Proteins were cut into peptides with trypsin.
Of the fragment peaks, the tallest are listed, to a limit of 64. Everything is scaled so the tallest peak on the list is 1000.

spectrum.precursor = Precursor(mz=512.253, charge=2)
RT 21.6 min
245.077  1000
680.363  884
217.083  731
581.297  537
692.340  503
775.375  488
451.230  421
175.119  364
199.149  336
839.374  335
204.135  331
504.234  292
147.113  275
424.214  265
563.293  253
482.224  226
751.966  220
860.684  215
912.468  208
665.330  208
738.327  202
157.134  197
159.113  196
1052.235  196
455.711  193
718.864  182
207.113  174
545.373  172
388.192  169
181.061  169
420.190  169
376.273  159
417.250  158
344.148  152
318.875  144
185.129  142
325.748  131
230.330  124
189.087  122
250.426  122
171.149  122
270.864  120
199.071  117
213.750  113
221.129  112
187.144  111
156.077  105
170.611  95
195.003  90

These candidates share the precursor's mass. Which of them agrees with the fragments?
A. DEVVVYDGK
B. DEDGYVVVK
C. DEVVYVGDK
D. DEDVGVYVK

Best fit: A

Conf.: secure, 99%
Peak labels: 147.113 (y1) | 204.135 (y2) | 482.224 (y4) | 581.297 (y5) | 680.363 (y6) | 245.077 (b2) | 344.148 (b3) | 563.293 (y5-H2O) | 217.083 (a2)